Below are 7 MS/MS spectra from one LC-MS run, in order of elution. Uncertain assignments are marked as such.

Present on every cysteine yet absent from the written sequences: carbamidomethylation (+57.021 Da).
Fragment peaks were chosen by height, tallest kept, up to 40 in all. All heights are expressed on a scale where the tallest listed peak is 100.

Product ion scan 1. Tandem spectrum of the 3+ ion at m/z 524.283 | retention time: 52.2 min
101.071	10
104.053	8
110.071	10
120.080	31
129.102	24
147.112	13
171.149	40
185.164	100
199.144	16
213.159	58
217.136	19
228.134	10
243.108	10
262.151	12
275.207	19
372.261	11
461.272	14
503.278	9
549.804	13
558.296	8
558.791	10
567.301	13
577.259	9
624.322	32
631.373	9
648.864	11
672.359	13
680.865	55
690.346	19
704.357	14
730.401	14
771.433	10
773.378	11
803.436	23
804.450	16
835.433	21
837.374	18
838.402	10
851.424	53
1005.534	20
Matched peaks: 558.791 -> y10++, 672.359 -> y12++, 228.134 -> b2, 690.346 -> b13-NH3++, 101.071 -> imm. Q
Suggested sequence: LNQVQTNRGQGVTR
Est. probability: 0.25
Next best: another sequence or form (0.75)

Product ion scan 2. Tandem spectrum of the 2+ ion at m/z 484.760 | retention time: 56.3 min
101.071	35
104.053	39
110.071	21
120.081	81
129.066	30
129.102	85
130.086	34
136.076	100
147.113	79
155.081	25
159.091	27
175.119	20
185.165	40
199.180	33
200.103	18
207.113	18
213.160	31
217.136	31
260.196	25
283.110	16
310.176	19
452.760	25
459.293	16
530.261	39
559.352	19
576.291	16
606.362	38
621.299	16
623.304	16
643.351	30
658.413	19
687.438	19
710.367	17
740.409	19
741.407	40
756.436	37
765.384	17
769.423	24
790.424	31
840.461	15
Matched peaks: 147.113 -> y1, 260.196 -> y2, 459.293 -> y4, 606.362 -> y5, 769.423 -> y6, 840.461 -> y7, 129.066 -> b2, 200.103 -> b3, 129.102 -> y1-H2O, 130.086 -> y1-NH3, 101.071 -> a2, 120.081 -> imm. F, 136.076 -> imm. Y
Suggested sequence: GAAYFAQLK
Est. probability: 0.90

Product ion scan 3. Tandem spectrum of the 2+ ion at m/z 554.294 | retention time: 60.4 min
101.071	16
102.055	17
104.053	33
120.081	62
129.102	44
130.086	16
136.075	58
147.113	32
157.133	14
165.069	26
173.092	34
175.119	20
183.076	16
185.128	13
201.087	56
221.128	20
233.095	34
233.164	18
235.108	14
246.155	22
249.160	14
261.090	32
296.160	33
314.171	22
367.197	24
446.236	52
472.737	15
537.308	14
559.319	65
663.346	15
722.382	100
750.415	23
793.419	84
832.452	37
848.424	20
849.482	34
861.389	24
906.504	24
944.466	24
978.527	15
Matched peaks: 175.119 -> y1, 246.155 -> y2, 446.236 -> y4, 559.319 -> y5, 722.382 -> y6, 793.419 -> y7, 906.504 -> y8, 201.087 -> b2, 314.171 -> b3, 183.076 -> b2-H2O, 296.160 -> b3-H2O, 367.197 -> b4-H2O, 102.055 -> a1, 173.092 -> a2, 157.133 -> int. AL-CO, 185.128 -> int. AL, 235.108 -> int. AY, 136.075 -> imm. Y
Suggested sequence: EALAYIAEAR with an M+1 precursor
Est. probability: 0.90

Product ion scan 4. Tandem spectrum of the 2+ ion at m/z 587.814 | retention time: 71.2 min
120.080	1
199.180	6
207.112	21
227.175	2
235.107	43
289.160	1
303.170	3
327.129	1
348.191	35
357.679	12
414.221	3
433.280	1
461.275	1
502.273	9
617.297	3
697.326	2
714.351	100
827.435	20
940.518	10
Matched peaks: 289.160 -> y3, 502.273 -> y5, 617.297 -> y6, 714.351 -> y7, 357.679 -> y7++, 827.435 -> y8, 414.221 -> y8++, 940.518 -> y9, 235.107 -> b2, 348.191 -> b3, 461.275 -> b4, 697.326 -> y7-NH3, 207.112 -> a2, 433.280 -> a4, 199.180 -> int. II-CO, 227.175 -> int. II, 327.129 -> int. PDN, 120.080 -> imm. F
Suggested sequence: SFIIPDNVGGR
Est. probability: 0.98

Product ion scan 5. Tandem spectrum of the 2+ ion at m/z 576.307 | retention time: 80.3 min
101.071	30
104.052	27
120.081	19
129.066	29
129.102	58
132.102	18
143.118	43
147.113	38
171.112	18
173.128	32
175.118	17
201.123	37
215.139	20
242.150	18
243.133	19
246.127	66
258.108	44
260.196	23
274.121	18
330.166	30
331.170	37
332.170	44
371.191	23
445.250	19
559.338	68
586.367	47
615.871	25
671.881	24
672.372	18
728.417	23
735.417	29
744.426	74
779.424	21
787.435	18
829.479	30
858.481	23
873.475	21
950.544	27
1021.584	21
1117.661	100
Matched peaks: no ion series assigned
Suggested sequence: unknown

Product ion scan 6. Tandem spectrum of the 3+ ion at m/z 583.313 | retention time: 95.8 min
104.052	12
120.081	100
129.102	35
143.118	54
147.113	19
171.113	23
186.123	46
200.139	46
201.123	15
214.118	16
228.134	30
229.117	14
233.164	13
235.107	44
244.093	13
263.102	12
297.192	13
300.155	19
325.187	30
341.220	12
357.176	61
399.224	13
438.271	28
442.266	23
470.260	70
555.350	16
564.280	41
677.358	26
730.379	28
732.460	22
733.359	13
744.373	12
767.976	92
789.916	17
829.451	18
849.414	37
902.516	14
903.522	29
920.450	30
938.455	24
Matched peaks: 147.113 -> y1, 228.134 -> b2, 341.220 -> b3, 470.260 -> b4, 129.102 -> y1-H2O, 200.139 -> a2, 442.266 -> a4
Suggested sequence: QVIEESGLTKKDCLK
Est. probability: 0.35
Next best: another sequence or form (0.65)
Probably mixed in: IKVEEMVAGDIGCTVK [z=3] - 564.280 -> y5, 730.379 -> b6, 829.451 -> b7, 849.414 -> y8, 920.450 -> y9

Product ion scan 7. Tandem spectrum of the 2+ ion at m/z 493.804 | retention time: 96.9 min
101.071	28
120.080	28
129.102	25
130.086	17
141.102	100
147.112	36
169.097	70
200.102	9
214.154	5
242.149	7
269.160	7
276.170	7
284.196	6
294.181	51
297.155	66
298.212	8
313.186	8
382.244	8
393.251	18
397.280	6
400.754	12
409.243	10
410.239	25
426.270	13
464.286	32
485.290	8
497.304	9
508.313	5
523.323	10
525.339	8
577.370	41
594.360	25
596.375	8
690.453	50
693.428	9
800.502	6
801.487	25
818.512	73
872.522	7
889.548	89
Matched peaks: 147.112 -> y1, 294.181 -> y2, 242.149 -> b2, 693.428 -> b6, 129.102 -> y1-H2O, 130.086 -> y1-NH3, 276.170 -> y2-H2O, 214.154 -> a2, 485.290 -> precursor-NH3++, 101.071 -> imm. Q, 120.080 -> imm. F
Suggested sequence: LQQIPLFK
Est. probability: 0.35
Next best: PAAAKKTTAK (0.15); another sequence or form (0.50)
Different peptides fit this precursor.

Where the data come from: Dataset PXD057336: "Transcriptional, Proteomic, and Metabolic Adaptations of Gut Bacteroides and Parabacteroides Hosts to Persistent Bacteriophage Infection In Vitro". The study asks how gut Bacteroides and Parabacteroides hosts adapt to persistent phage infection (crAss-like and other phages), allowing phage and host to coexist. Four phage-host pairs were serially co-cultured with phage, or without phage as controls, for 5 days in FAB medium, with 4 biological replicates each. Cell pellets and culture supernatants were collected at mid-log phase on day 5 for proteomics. Proteins were digested with trypsin. Data were collected with HCD fragmentation on Orbitrap Exploris 480.